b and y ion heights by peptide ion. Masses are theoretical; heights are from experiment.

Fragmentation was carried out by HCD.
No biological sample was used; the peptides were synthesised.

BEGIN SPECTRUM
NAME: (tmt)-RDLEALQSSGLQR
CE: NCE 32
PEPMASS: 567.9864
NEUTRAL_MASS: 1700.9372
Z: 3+
Mass	int [%]	Annotation
175.119	37	y1
193.639	3	b1 2+
251.153	48	b2 2+
280.661	2	y5 2+
303.178	8	y2
307.695	4	b3 2+
324.177	1	y6 2+
372.216	54	b4 2+
386.271	1	b1
388.206	3	y7 2+
407.735	47	b5 2+
416.262	5	y3
444.749	1	y8 2+
464.277	52	b6 2+
473.283	28	y4
501.298	3	b2
528.306	72	b7 2+
560.315	39	y5
571.822	19	b8 2+
601.330	3	y11 2+
614.382	2	b3
615.338	9	b9 2+
643.849	35	b10 2+
647.347	100	y6
700.391	19	b11 2+
743.425	11	b4
764.420	15	b12 2+
775.406	61	y7
814.462	19	b5
888.490	13	y8
927.546	16	b6
959.527	11	y9
1055.605	3	b7
1088.569	2	y10
1201.654	8	y11
1286.690	2	b10
END SPECTRUM

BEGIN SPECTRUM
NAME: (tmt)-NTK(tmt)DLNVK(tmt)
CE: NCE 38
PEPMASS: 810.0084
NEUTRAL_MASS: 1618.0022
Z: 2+
Mass	int [%]	Annotation
344.213	26	b1
376.276	96	y1
445.261	10	b2
459.276	26	b4 2+
475.344	33	y2
572.840	40	b6 2+
587.882	8	y6 2+
589.387	26	y3
622.374	18	b7 2+
638.405	24	y7 2+
702.471	81	y4
802.519	18	b3
817.498	21	y5
917.546	100	b4
1030.630	15	b5
1144.673	39	b6
1174.756	11	y6
1243.741	31	b7
1275.804	13	y7
END SPECTRUM

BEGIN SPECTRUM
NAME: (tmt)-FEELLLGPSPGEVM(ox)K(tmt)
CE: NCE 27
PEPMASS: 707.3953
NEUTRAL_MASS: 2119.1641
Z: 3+
Mass	int [%]	Annotation
311.693	3	y3 2+
376.276	8	y1
453.252	100	y6 2+
496.768	2	y7 2+
523.311	14	y2
545.294	33	y8 2+
573.805	28	y9 2+
622.380	14	y3
630.347	7	y10 2+
635.324	4	b3
748.408	19	b4
751.422	4	y4
808.444	7	y5
861.492	37	b5
905.496	25	y6
974.576	35	b6
992.528	4	y7
1031.597	29	b7
1089.581	6	y8
1146.603	5	y9
1215.682	11	b9
END SPECTRUM

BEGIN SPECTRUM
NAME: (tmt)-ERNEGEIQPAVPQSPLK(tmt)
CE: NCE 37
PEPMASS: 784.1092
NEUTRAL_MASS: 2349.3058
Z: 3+
Mass	int [%]	Annotation
293.710	6	y3 2+
337.226	1	y4 2+
359.213	1	b1
376.276	30	y1
379.703	2	b4 2+
408.214	1	b5 2+
449.782	14	y6 2+
472.735	22	b6 2+
489.360	8	y2
529.277	12	b7 2+
586.413	63	y3
593.307	100	b8 2+
641.833	35	b9 2+
673.445	51	y4
677.352	80	b10 2+
726.886	14	b11 2+
758.399	3	b4
775.412	2	b12 2+
801.503	9	y5
898.556	73	y6
944.464	12	b6
997.624	3	y7
1057.548	8	b7
1165.714	4	y9
1185.606	13	b8
1353.696	6	b10
1452.764	5	b11
END SPECTRUM

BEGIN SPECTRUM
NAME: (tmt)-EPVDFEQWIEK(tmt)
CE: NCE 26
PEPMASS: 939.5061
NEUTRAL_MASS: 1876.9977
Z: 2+
Mass	int [%]	Annotation
359.213	100	b1
376.276	36	y1
456.266	5	b2
505.318	29	y2
555.334	11	b3
618.402	22	y3
670.361	72	b4
760.403	35	y10 2+
804.482	18	y4
817.429	8	b5
932.540	15	y5
946.472	18	b6
1061.583	11	y6
1074.531	16	b7
1208.651	64	y7
1260.610	13	b8
1323.678	11	y8
1373.694	13	b9
1502.736	18	b10
1519.799	74	y10
END SPECTRUM

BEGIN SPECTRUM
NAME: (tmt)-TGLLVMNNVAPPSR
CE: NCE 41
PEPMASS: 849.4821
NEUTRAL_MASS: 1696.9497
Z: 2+
Mass	int [%]	Annotation
175.119	54	y1
262.151	7	y2
331.218	36	b1
359.204	14	y3
388.239	65	b2
456.257	100	y4
493.248	2	y9 2+
501.323	99	b3
527.294	28	y5
614.407	88	b4
626.362	12	y6
713.476	63	b5
740.405	9	y7
844.516	17	b6
854.448	8	y8
958.559	14	b7
985.488	14	y9
1072.602	20	b8
1084.557	11	y10
1171.671	5	b9
1197.641	11	y11
1242.708	3	b10
1310.725	2	y12
1367.746	7	y13
1523.845	2	b13
END SPECTRUM

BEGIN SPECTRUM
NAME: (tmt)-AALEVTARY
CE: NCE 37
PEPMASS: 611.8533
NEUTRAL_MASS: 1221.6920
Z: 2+
Mass	int [%]	Annotation
182.081	5	y1
301.207	24	b1
338.182	5	y2
372.244	24	b2
409.219	6	y3
485.328	27	b3
510.267	5	y4
521.316	23	b8 2+
609.336	24	y5
614.371	100	b4
713.440	41	b5
738.378	9	y6
814.487	20	b6
851.462	11	y7
885.524	10	b7
922.499	22	y8
END SPECTRUM

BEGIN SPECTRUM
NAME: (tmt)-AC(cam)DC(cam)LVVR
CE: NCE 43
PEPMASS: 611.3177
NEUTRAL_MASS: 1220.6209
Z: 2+
Mass	int [%]	Annotation
175.119	100	y1
274.187	11	y2
301.207	18	b1
373.256	7	y3
461.238	17	b2
486.340	7	y4
576.265	65	b3
646.370	63	y5
736.296	70	b4
761.397	6	y6
849.380	47	b5
921.428	18	y7
948.448	15	b6
END SPECTRUM

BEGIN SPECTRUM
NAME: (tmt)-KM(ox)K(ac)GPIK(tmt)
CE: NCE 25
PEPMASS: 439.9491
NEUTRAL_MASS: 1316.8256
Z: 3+
Mass	int [%]	Annotation
293.710	43	y3 2+
322.221	9	y4 2+
338.207	35	b3 2+
366.717	31	b4 2+
376.276	56	y1
407.273	19	y5 2+
415.244	4	b5 2+
471.786	5	b6 2+
480.791	2	y6 2+
489.360	14	y2
505.301	22	b2
586.413	100	y3
643.434	42	y4
675.406	8	b3
732.428	16	b4
813.540	5	y5
END SPECTRUM

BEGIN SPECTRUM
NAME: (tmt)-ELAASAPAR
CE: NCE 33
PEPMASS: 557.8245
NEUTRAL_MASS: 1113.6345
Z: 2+
Mass	int [%]	Annotation
175.119	100	y1
343.209	21	y3
359.213	74	b1
414.246	9	y4
472.297	40	b2
501.278	11	y5
543.334	47	b3
572.315	33	y6
614.371	30	b4
643.352	49	y7
701.403	52	b5
756.436	62	y8
772.440	92	b6
869.493	7	b7
940.530	26	b8
END SPECTRUM

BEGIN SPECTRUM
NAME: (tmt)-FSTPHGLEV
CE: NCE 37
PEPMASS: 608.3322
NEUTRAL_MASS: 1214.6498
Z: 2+
Mass	int [%]	Annotation
247.129	1	y2
377.239	6	b1
400.219	51	b5 2+
428.729	100	b6 2+
464.271	7	b2
485.271	12	b7 2+
549.793	13	b8 2+
554.293	2	y5
565.318	60	b3
651.346	2	y6
662.371	2	b4
799.430	7	b5
856.451	2	b6
END SPECTRUM

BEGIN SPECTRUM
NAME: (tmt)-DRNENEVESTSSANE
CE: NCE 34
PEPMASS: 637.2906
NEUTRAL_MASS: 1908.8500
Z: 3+
Mass	int [%]	Annotation
148.060	58	y1
262.103	42	y2
345.197	18	b1
494.238	66	b6 2+
543.773	37	b7 2+
608.294	100	b8 2+
651.810	64	b9 2+
702.334	35	b10 2+
745.850	34	b11 2+
789.366	29	b12 2+
824.884	16	b13 2+
881.906	19	b14 2+
END SPECTRUM